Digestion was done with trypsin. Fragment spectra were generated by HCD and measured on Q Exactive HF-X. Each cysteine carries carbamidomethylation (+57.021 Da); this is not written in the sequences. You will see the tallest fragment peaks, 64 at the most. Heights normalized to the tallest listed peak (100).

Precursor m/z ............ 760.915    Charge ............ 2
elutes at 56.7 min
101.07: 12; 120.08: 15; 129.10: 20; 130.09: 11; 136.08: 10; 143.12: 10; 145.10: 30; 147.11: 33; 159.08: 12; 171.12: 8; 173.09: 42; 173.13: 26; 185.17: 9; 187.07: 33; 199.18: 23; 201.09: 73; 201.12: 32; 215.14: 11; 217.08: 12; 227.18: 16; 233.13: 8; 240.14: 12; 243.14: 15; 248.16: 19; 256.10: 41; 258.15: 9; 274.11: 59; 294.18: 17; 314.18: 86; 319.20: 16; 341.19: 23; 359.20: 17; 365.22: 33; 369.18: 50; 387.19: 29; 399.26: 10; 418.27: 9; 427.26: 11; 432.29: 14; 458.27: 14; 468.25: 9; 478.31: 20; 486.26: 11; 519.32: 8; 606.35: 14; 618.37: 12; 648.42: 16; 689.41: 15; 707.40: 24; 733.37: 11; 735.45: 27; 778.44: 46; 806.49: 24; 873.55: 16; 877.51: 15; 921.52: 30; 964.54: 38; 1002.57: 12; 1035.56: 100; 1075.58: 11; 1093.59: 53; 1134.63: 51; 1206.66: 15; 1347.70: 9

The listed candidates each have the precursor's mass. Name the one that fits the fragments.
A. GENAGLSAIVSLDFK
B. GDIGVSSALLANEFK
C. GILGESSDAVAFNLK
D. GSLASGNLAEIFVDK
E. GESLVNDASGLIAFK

Candidate E: GESLVNDASGLIAFK. Series b and y, matched ions: 3 for A, 2 for B, 2 for C, 2 for D and 14 for E.

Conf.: 0.99
Peak labels:
m/z 120.08: imm(F)
m/z 129.10: y1-H2O
m/z 130.09: y1-NH3
m/z 143.12: int(GL-CO)
m/z 147.11: y1
m/z 159.08: a2
m/z 171.12: int(GL)
m/z 173.13: int(SL-CO)
m/z 187.07: b2
m/z 199.18: int(LI-CO)
m/z 201.12: int(SL)
m/z 217.08: int(ES)
m/z 227.18: int(LI)
m/z 240.14: int(SGL-H2O)
m/z 256.10: b3-H2O
m/z 258.15: int(SGL)
m/z 274.11: b3
m/z 294.18: y2
m/z 359.20: a4
m/z 365.22: y3
m/z 369.18: b4-H2O
m/z 387.19: b4
m/z 458.27: a5
m/z 468.25: b5-H2O
m/z 478.31: y4
m/z 486.26: b5
m/z 648.42: y6
m/z 735.45: y7
m/z 806.49: y8
m/z 921.52: y9
m/z 1035.56: y10
m/z 1134.63: y11
Looks chimeric with: AELIESVATSTGLTK, charge 2, m/z 760.42; its peaks: b2 201.09, y2 248.16, b3 314.18, y4 418.27, b4 427.26, y5 519.32, y6 606.35, y7 707.40, y8 778.44, y9 877.51, y10 964.54, y11 1093.59